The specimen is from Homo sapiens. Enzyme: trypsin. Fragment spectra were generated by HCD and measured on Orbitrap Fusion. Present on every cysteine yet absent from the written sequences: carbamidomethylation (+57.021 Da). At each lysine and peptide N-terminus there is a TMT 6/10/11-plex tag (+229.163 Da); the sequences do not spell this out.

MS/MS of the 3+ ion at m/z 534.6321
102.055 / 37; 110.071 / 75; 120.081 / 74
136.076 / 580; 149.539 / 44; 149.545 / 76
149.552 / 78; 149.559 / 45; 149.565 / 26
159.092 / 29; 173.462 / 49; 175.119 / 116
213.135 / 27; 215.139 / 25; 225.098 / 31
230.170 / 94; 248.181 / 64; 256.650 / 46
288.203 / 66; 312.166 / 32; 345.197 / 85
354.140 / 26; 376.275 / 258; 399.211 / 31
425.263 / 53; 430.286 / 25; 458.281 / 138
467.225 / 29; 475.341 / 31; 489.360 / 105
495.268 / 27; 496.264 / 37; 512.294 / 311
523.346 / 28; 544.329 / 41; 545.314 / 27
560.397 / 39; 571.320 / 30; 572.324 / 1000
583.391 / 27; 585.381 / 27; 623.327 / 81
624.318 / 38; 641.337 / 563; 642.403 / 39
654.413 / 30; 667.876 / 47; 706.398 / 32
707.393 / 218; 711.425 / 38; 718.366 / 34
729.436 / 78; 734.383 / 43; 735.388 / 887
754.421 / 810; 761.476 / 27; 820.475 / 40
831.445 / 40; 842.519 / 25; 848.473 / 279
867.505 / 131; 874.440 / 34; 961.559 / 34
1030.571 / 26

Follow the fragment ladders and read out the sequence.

With m/z 534.6321 and charge 3+, the precursor has a neutral mass of 1600.874 Da.

Here is the y series, read from the C-terminus and starting from water plus a proton (19.018):
y1 175.119: +156.101 = R
y2 288.203: +113.084 = L/I
y3 425.263: +137.060 = H
y4 512.294: +87.031 = S
y5 641.337: +129.043 = E
y6 754.421: +113.084 = L/I
y7 867.505: +113.084 = L/I
y8 1030.571: +163.066 = Y
Intact peptide (MH+) less the final y ion: 571.31 = an unresolved gap

b ions, from the N-terminus, starting at a proton (1.007):
b1 345.197: +344.190 = D with the terminal +229.16
b2 458.281: +113.084 = L/I
b3 572.324: +114.043 = N
b4 735.388: +163.064 = Y
b5 848.473: +113.085 = L/I
b6 961.559: +113.086 = L/I

The spectrum is assigned to DLNYLLESHLR, calculated mass 1600.878 Da. Caveat: nothing in these steps tells L from I.

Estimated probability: 99%
Peak assignments:
| m/z | ion |
|---|---|
| 175.119 | y1 |
| 288.203 | y2 |
| 425.263 | y3 |
| 213.135 | y3 2+ |
| 512.294 | y4 |
| 256.650 | y4 2+ |
| 641.337 | y5 |
| 754.421 | y6 |
| 867.505 | y7 |
| 1030.571 | y8 |
| 345.197 | b1 |
| 458.281 | b2 |
| 572.324 | b3 |
| 735.388 | b4 |
| 848.473 | b5 |
| 961.559 | b6 |
| 495.268 | y4-NH3 |
| 623.327 | y5-H2O |
| 312.166 | y5-H2O 2+ |
| 718.366 | b4-NH3 |
| 831.445 | b5-NH3 |
| 430.286 | a2 |
| 544.329 | a3 |
| 707.393 | a4 |
| 820.475 | a5 |
| 225.098 | internal SH |
| 354.140 | internal ESH |
| 467.225 | internal LESH |
| 102.055 | imm(E) |
| 110.071 | imm(H) |
| 136.076 | imm(Y) |
| 230.170 | cleaved tag |
Another precursor seems to contribute: EIIGSLSNAIK (3+, m/z 535.00): y1 376.275, y2 489.360, y3 560.397, b3 585.381, b4 642.403, b5 729.436, y5 761.476, b6 842.519